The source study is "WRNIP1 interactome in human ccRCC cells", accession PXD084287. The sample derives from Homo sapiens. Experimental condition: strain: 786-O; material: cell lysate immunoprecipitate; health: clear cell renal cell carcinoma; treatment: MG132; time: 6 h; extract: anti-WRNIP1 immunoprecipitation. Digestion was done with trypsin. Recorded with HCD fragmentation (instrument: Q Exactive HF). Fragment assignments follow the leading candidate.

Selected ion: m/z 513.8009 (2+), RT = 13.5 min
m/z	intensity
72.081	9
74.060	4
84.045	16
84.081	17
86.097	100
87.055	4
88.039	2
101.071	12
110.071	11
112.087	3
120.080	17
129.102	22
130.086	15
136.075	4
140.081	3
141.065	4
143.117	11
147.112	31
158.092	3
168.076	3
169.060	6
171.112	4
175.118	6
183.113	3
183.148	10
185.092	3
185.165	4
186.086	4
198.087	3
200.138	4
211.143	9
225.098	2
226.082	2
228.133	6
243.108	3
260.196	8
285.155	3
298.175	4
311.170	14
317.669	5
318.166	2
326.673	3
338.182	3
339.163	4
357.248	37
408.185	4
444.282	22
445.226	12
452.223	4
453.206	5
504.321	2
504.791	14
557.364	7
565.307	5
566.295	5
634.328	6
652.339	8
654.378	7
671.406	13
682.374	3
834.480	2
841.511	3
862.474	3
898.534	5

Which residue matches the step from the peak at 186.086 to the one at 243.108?
The gap amounts to 57.022; the matching residue is glycine (G) at residue mass 57.021.

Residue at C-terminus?
The residue is lysine (K).

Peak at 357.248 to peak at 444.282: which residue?
The residue matching the gap of 87.034 is serine (S), residue mass 87.032.

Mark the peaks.
147.112: y1+, 260.196: y2+, 357.248: y3+, 444.282: y4+, 557.364: y5+, 671.406: y6+, 841.511: y8+, 898.534: y9+, 186.086: b2+, 243.108: b3+, 129.102: y1-H2O+, 130.086: y1-NH3+, 654.378: y6-NH3+, 168.076: b2-H2O+, 169.060: b2-NH3+, 225.098: b3-H2O+, 226.082: b3-NH3+, 338.182: b4-H2O+, 339.163: b4-NH3+, 452.223: b5-H2O+, 453.206: b5-NH3+, 565.307: b6-H2O+, 566.295: b6-NH3+, 652.339: b7-H2O+, 862.474: b9-H2O+, 101.071: a1+, 158.092: a2+, 504.791: prec-H2O++, 143.117: int(GL-CO), 171.112: int(GL), 183.148: int(PL-CO), 185.092: int(SP), 200.138: int(LN-CO), 211.143: int(PL), 228.133: int(LN), 285.155: int(GLN), 298.175: int(LSP), 84.045: Imm-Q-NH3, 84.081: Imm-K-NH3, 86.097: Imm-L/I, 87.055: Imm-N

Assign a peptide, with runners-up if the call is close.
  QGGLNLSPLK	99%

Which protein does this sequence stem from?
Protein CMSS1 (CMSS1, Q9BQ75), residues 222 to 231.

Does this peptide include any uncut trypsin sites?
No missed sites.

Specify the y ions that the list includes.
y1, y2, y3, y4, y5, y6, y8 and y9.